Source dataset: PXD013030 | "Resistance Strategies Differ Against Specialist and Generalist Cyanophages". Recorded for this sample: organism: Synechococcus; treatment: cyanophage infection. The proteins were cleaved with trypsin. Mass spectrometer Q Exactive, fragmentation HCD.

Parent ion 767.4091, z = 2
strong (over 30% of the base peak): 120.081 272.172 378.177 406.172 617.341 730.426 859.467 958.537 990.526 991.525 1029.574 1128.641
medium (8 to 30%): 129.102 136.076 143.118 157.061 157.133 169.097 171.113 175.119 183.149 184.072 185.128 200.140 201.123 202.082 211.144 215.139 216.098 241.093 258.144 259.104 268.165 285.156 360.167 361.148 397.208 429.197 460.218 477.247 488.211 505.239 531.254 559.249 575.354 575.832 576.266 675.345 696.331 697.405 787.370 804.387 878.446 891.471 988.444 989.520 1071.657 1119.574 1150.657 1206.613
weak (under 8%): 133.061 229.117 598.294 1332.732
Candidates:
1. [Carbamidomethyl]-GSGFVAVEIPFTPR | 0.60
Marked peaks: y1 = 175.119; y2 = 272.172; y5 = 617.341; y6 = 730.426; y7 = 859.467; y8 = 958.537; y9 = 1029.574; y10 = 1128.641; y12 = 1332.732; b2 = 202.082; b3 = 259.104; b4 = 406.172; b5 = 505.239; b7 = 675.345; b8 = 804.387; b2-H2O = 184.072; b3-H2O = 241.093; a4 = 378.177; a5 = 477.247; internal VA-CO = 143.118; internal VA = 171.113; internal IP-CO = 183.149; internal VE-CO = 201.123; internal IP = 211.144; internal VE = 229.117; imm(F) = 120.081